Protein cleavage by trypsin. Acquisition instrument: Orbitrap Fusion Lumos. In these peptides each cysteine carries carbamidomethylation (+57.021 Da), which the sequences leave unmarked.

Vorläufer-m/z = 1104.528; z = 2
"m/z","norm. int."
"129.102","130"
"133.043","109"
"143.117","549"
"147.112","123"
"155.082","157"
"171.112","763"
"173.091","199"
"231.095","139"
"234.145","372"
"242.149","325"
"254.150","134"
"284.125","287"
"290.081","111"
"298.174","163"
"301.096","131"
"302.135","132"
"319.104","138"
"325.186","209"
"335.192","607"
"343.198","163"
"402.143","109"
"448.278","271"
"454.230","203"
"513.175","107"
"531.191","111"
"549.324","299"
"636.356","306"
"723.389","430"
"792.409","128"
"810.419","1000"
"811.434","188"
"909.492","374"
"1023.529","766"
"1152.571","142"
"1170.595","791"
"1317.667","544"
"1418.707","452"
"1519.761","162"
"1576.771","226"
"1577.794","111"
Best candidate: AVATECGTTFFNVSSSTLTSK
How sure: firm, 99%
Modifications: only the fixed ones
Formula: C94H150N24O35S
Monoisotopic mass: 2207.0416 Da
Matched intensity: 91%
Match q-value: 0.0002
Residues the ladder does not order: A1-V2, E5-C6
Interpreted peaks: 129.102 = y1-18; 133.043 = Imm-C(cam); 143.117 = a2; 147.112 = y1; 155.082 = internal-AT-18; 171.112 = b2; 173.091 = internal-AT; 231.095 = internal-TE; 234.145 = y2; 242.149 = b3; 284.125 = internal-ATE-18; 290.081 = internal-EC; 301.096 = internal-CGT-18; 302.135 = internal-ATE; 319.104 = internal-CGT; 325.186 = b4-18; 335.192 = y3; 343.198 = b4; 448.278 = y4; 454.230 = b5-18; 549.324 = y5; 636.356 = y6; 723.389 = y7; 792.409 = y8-18; 810.419 = y8; 909.492 = y9; 1023.529 = y10; 1170.595 = y11; 1317.667 = y12; 1418.707 = y13; 1519.761 = y14; 1576.771 = y15